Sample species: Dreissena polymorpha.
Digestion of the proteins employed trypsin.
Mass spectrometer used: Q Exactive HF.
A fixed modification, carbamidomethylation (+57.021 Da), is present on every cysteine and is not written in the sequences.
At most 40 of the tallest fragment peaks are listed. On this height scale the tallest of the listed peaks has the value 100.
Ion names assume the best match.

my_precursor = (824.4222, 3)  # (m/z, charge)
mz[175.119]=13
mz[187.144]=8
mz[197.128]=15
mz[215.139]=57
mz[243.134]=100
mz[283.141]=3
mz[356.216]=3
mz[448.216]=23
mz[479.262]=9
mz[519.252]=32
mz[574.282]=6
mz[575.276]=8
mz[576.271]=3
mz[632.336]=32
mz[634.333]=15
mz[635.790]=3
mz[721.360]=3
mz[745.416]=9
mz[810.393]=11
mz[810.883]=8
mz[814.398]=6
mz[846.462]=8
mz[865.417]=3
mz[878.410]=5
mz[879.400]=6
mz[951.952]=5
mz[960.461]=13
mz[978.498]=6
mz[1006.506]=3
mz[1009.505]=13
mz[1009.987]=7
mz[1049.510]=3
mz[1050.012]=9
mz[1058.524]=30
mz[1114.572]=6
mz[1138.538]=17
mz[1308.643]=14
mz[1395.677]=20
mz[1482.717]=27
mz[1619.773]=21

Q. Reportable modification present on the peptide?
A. Yes, record dioxidation on M16.

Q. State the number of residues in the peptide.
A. Length: 24 residues.

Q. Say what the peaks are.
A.
m/z 175.119: y1
m/z 448.216: y4
m/z 519.252: y5
m/z 632.336: y6
m/z 745.416: y7
m/z 846.462: y8
m/z 1009.505: y9
m/z 1138.538: y10
m/z 1308.643: y12
m/z 1395.677: y13
m/z 1482.717: y14
m/z 1619.773: y15
m/z 810.393: y15++
m/z 960.461: y19++
m/z 1009.987: y20++
m/z 1058.524: y21++
m/z 243.134: b2
m/z 356.216: b3
m/z 951.952: y19-NH3++
m/z 1049.510: y21-H2O++
m/z 1050.012: y21-NH3++
m/z 215.139: a2
m/z 197.128: internal PV

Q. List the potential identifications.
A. LEIPVGGSVHSSGIEM[Dioxidation]TLLAGSER [90%]